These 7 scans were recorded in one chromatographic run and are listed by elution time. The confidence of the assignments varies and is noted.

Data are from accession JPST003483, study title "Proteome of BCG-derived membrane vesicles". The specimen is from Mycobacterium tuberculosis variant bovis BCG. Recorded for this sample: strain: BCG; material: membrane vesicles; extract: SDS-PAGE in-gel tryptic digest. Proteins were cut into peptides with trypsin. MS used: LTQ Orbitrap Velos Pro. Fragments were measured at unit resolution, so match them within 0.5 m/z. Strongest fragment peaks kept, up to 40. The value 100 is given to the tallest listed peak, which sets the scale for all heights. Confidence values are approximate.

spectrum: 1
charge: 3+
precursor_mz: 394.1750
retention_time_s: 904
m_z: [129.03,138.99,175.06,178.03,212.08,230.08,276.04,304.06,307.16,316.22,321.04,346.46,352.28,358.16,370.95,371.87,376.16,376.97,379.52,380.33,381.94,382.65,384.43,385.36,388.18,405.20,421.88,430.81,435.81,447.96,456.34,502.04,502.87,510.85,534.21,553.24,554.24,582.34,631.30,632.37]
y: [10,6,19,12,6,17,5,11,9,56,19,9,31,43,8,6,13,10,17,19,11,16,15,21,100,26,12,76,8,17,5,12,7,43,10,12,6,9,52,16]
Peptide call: C[Carbamidomethyl]C[Carbamidomethyl]TKPESE[Methyl]R
P(correct): 75%
Other contenders: C[Carbamidomethyl]C[Carbamidomethyl]TKPE[Methyl]SER (prob. 10%)
Same sequence; the site is what is uncertain.
Identified fragments under the best match: 175.06 -> y1 | 405.20 -> y3 | 534.21 -> y4 | 631.30 -> y5 | 316.22 -> y5^2 | 380.33 -> y6^2 | 430.81 -> y7^2 | 510.85 -> y8^2 | 321.04 -> b2 | 307.16 -> y5-H2O^2 | 632.37 -> y5 M+1

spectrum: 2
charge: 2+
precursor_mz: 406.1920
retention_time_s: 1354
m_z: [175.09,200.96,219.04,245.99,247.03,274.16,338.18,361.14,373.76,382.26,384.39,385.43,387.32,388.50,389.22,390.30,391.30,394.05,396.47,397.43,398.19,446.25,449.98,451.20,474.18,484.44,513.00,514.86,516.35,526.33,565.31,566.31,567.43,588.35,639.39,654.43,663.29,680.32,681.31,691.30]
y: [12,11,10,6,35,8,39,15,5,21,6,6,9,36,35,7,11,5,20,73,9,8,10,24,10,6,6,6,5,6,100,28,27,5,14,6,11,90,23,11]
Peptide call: M[Oxidation]VFGDAR
P(correct): 98%
Chemical formula: C34H54N10O11S
Monoisotopic mass: 810.3694 Da
Precursor mass error: +0.0 ppm
Specificity: one end was not made by the enzyme
Identified fragments: 175.09 -> y1 | 361.14 -> y3 | 565.31 -> y5 | 247.03 -> b2 | 394.05 -> b3 | 451.20 -> b4 | 274.16 -> y5-H2O^2 | 219.04 -> a2 | 397.43 -> precursor-H2O^2

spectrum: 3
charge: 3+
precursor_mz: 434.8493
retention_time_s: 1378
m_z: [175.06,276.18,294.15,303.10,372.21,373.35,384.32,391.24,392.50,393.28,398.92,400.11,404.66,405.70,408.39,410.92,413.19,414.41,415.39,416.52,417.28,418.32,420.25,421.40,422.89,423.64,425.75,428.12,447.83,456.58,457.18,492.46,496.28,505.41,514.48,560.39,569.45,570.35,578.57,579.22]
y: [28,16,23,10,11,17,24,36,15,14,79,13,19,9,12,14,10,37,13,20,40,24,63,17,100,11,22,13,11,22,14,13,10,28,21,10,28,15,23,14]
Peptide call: not identified

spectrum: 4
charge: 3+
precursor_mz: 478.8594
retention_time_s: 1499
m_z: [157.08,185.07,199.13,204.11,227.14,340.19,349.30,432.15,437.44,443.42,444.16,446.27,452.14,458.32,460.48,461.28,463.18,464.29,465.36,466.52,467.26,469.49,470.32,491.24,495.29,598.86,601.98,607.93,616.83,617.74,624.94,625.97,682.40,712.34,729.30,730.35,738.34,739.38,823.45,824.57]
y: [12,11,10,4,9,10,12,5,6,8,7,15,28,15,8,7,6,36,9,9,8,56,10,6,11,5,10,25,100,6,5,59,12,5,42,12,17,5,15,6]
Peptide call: ALEESNYELEGK with an iron(III) ion in place of three protons (+52.911 Da); the site is not settled
P(correct): 90%
Identified fragments: 204.11 -> y2 | 446.27 -> y4 | 738.34 -> y6 | 625.97 -> y10^2 | 682.40 -> y11^2 | 185.07 -> b2 | 349.30 -> b6^2 | 495.29 -> b8^2 | 340.19 -> b6-H2O^2 | 157.08 -> a2 | 739.38 -> y6 M+1

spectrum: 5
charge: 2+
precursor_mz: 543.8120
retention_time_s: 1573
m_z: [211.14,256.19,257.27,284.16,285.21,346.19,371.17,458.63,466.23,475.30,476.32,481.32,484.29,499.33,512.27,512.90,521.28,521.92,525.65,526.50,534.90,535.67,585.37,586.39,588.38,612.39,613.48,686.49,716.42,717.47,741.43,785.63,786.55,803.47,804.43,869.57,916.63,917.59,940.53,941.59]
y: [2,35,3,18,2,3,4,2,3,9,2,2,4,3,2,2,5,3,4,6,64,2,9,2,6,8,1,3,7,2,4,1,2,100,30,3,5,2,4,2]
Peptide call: [Carbamidomethyl]-LLSQLEQAK
P(correct): 85%
Other contenders: other (prob. 15%)
Chemical formula: C47H83N13O16
Monoisotopic mass: 1085.6081 Da
Precursor mass error: +1.3 ppm
Identified fragments: 346.19 -> y3 | 475.30 -> y4 | 588.38 -> y5 | 716.42 -> y6 | 803.47 -> y7 | 916.63 -> y8 | 284.16 -> b2 | 371.17 -> b3 | 499.33 -> b4 | 612.39 -> b5 | 741.43 -> b6 | 869.57 -> b7 | 940.53 -> b8 | 481.32 -> b4-H2O | 256.19 -> a2 | 534.90 -> precursor-H2O^2 | 476.32 -> y4 M+1 | 613.48 -> b5 M+1 | 717.47 -> y6 M+1 | 804.43 -> y7 M+1 | 917.59 -> y8 M+1 | 941.59 -> b8 M+1

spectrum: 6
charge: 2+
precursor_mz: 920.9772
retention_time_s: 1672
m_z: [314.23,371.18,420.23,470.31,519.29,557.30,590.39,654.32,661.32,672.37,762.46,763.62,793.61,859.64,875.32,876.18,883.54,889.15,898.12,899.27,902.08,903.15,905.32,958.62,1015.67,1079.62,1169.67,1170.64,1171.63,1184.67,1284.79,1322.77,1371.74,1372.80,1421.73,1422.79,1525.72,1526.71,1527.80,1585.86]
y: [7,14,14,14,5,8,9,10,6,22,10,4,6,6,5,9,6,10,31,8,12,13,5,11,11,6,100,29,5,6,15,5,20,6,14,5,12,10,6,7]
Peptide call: [Carbamidomethyl]-VVDVSDPGGPVTAAVSTGR
P(correct): 70%
Other contenders: other (prob. 30%)
Identified fragments: 420.23 -> y4 | 519.29 -> y5 | 590.39 -> y6 | 661.32 -> y7 | 762.46 -> y8 | 958.62 -> y10 | 1015.67 -> y11 | 1169.67 -> y13 | 1284.79 -> y14 | 1371.74 -> y15 | 1585.86 -> y17 | 793.61 -> y17^2 | 371.18 -> b3 | 470.31 -> b4 | 557.30 -> b5 | 672.37 -> b6 | 883.54 -> b9 | 1079.62 -> b11 | 1322.77 -> b14 | 1421.73 -> b15 | 654.32 -> b6-H2O | 763.62 -> y8 M+1 | 1170.64 -> y13 M+1 | 1372.80 -> y15 M+1 | 1422.79 -> b15 M+1

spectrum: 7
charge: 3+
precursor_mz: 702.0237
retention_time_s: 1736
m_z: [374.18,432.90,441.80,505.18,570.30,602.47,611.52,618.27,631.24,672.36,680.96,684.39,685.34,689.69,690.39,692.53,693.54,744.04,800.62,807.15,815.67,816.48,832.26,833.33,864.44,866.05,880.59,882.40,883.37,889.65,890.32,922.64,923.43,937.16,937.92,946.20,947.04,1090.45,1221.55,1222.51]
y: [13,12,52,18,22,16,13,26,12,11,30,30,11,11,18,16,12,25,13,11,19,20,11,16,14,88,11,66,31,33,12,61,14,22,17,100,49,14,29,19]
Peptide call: IVLFSDGKETMPTNPDNPK selected as M+1
P(correct): 90%
Chemical formula: C92H147N23O31S
Monoisotopic mass: 2102.0354 Da
Identified fragments: 570.30 -> y5 | 684.39 -> y6 | 882.40 -> y8 | 441.80 -> y8^2 | 889.65 -> y16^2 | 946.20 -> y17^2 | 631.24 -> y17^3 | 1090.45 -> b10 | 1221.55 -> b11 | 611.52 -> b11^2 | 880.59 -> y16-H2O^2 | 937.16 -> y17-H2O^2 | 602.47 -> b11-H2O^2 | 815.67 -> y15^2 or b15^2 | 864.44 -> y8-H2O or b16-H2O^2 | 685.34 -> y6 M+1 | 883.37 -> y8 M+1 | 1222.51 -> b11 M+1